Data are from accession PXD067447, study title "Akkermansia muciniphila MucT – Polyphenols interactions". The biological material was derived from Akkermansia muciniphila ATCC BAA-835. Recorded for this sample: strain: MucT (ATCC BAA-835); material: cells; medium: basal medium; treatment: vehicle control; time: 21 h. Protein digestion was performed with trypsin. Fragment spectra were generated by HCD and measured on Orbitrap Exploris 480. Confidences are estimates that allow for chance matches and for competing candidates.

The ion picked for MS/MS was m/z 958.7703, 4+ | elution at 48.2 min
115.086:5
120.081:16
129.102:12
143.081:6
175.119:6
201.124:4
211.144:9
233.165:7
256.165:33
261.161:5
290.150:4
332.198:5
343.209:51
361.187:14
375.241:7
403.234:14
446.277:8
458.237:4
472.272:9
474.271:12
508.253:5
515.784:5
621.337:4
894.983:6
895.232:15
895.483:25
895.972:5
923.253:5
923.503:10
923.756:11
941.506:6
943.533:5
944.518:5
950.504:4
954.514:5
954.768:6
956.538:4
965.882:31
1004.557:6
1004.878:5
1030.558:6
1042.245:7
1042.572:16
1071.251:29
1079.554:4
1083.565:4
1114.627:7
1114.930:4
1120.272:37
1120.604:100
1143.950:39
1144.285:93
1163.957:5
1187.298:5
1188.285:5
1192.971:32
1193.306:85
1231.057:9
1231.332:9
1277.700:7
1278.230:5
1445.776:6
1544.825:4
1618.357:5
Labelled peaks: 175.119 is y1 +R, 343.209 is y3 +PA, 458.237 is y4 +D, 943.533 is y8, 472.272 is y8++, 1030.558 is y9 +S, 515.784 is y9++, 965.882 is y26+++, 1042.245 is y28+++ +ND, 1071.251 is y29+++ +S, 1120.272 is y30+++ +F, 1143.950 is y31+++ +A, 1192.971 is y32+++ +F, 894.983 is y32++++, 923.253 is y33++++ +I, 143.081 is b2 +AA, 256.165 is b3 +I, 403.234 is b4 +F, 474.271 is b5 +A, 621.337 is b6 +F, 1163.957 is b32+++, 115.086 is a2, 375.241 is a4, 446.277 is a5, 954.514 is precursor-NH3++++, 332.198 is internal AIF, 120.081 is immonium F, 895.232 is y32++++ iso1, 895.483 is y32++++ iso2, 923.503 is y33++++ iso1, 923.756 is y33++++ iso2, 954.768 is precursor-NH3++++ iso1, 1042.572 is y28+++ iso1, 1120.604 is y30+++ iso1, 1144.285 is y31+++ iso1, 1193.306 is y32+++ iso1
Top candidate: AAIFAFSNDPVVVRQLALARDVTAFESPFLKDPAR
Est. probability: 0.90
Other candidates: none
PTMs: none | Chemical formula: C176H275N47O49 | Calculated mass: 3831.0472 Da | Mass error: +1.3 ppm | Bond coverage: 12 of 34 | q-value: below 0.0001 | Organism: Akkermansia muciniphila | Measured neutral mass: 3831.052 Da | Residues the ladder does not order: N8-D9, P10-E26, P28-K31, P33-A34